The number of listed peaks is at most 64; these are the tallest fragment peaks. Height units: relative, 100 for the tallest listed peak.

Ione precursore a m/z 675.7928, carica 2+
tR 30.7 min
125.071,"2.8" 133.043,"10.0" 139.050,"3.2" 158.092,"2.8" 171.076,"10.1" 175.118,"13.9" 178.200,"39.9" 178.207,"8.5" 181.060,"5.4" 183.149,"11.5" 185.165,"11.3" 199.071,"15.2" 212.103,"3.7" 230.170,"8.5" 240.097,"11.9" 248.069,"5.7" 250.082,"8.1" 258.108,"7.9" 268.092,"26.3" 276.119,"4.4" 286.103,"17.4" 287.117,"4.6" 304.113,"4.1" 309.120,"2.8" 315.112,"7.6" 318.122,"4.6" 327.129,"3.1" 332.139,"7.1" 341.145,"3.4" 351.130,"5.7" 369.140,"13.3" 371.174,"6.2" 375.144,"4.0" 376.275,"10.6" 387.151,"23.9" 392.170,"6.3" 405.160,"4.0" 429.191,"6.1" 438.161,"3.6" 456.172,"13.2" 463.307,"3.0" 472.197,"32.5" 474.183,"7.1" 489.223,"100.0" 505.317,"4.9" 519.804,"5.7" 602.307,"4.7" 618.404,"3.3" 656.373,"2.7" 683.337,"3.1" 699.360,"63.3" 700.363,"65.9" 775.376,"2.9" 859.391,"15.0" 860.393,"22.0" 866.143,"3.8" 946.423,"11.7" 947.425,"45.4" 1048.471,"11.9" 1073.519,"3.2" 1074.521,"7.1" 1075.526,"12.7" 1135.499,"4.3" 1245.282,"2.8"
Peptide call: [+42.0106]-SSSTSC[+57.0215]PIPGC[+57.0215]R
Certainty: secure, 99%
Competing matches: none in contention
Mods: acetylation on the N-terminus, carbamidomethylation on C6 and carbamidomethylation on C11; Molecular formula: C52H87N17O21S2; Monoisotopic mass: 1349.5704 Da; Mass error: +0.5 ppm; Matched intensity: 45%; Bonds covered: 8 of 11; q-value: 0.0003; Protein's organism: Mus musculus; Neutral mass: 1349.571 Da; Stretches of unproven order: S1-S3, G10-C11
Fragment matches: 133.04 -> immonium C(cam) | 158.09 -> y1-NH3 | 175.12 -> y1 | 199.07 -> b2-H2O | 248.07 -> internal SC[+57.0215] | 276.12 -> a3 | 286.10 -> b3-H2O | 304.11 -> b3 | 315.11 -> internal PGC[+57.0215] | 318.12 -> y2-NH3 | 371.17 -> internal C[+57.0215]PI | 375.14 -> y3-NH3 | 387.15 -> b4-H2O | 392.17 -> y3 | 405.16 -> b4 | 472.20 -> y4-NH3 | 474.18 -> b5-H2O | 489.22 -> y4 | 602.31 -> y5 | 699.36 -> y6 | 859.39 -> y7 | 946.42 -> y8

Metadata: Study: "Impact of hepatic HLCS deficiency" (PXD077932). Organism: Mus musculus. The sample: run type: fraction series; material: liver; genotype: Hlcs floxed; time: 24 h fasted; tmt mix: eGFP-injected control and iCre-injected Hlcs liver knockout; fraction: 11. Proteins were cut into peptides with trypsin. Instrument: Orbitrap Fusion Lumos; fragmentation: HCD.